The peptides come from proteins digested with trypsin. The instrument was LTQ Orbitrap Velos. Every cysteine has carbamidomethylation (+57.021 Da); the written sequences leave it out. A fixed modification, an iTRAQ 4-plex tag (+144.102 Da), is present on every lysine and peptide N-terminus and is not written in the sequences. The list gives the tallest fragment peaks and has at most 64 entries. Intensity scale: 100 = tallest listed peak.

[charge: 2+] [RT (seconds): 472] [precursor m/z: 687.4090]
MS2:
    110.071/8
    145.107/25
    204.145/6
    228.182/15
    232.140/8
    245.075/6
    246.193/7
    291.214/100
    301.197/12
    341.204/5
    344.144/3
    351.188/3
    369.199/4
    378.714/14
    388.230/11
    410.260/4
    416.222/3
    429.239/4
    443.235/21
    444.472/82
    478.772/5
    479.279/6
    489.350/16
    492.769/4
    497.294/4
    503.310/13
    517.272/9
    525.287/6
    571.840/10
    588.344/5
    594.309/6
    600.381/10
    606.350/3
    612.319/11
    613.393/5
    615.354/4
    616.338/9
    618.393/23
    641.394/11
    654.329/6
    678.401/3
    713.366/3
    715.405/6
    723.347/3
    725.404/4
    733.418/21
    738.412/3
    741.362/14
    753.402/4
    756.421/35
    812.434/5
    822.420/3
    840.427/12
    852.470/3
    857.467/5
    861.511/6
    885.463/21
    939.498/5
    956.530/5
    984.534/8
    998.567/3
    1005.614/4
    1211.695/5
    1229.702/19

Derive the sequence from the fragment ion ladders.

Neutral mass 1372.803 Da (precursor m/z 687.4090, 2+).

y series from the C-terminal end, starting value H2O + H+ (19.018):
y1 291.214: +272.196 = K(+144.10)
y3 489.350: +198.136 = maybe V + V
y4 618.393: +129.043 = E
y5 733.418: +115.025 = D
y6 1005.614: +272.196 = K(+144.10)
Difference between MH+ and the last y ion: 368.20 = tentatively H + S, after taking off the terminal +144.10, order unknown

b series, N-terminal end first, starting from the mass of a proton (1.007):
b1 232.140: +231.133 = S with the terminal +144.10
b2 369.199: +137.059 = H
b3 641.394: +272.195 = K(+144.10)
b4 756.421: +115.027 = D
b5 885.463: +129.042 = E
b6 984.534: +99.071 = V
Taking water and the last b ion from MH+ leaves 371.27 = tentatively K(+144.10) + V, order unknown

Between the cleavages of b 984.534 and y 291.214, by the precursor mass: 99.07 = V

So the match is SHKDEVVK, and its mass works out to 1372.804 Da.

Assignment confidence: 0.99
Marked peaks: 110.071 [immonium H]; 145.107 [tag ion]; 204.145 [a1]; 232.140 [b1]; 245.075 [internal DE]; 291.214 [y1]; 341.204 [a2]; 344.144 [internal DEV]; 351.188 [b2-H2O]; 369.199 [b2]; 378.714 [b4²⁺]; 388.230 [internal KD]; 410.260 [internal HK]; 443.235 [b5²⁺]; 489.350 [y3]; 492.769 [b6²⁺]; 503.310 [y6²⁺]; 517.272 [internal KDE]; 525.287 [internal HKD]; 571.840 [y7²⁺]; 600.381 [y4-H2O]; 613.393 [a3]; 616.338 [internal KDEV]; 618.393 [y4]; 641.394 [b3]; 654.329 [internal HKDE]; 678.401 [precursor-H2O²⁺]; 715.405 [y5-H2O]; 733.418 [y5]; 738.412 [b4-H2O]; 756.421 [b4]; 857.467 [a5]; 885.463 [b5]; 956.530 [a6]; 984.534 [b6]; 1005.614 [y6]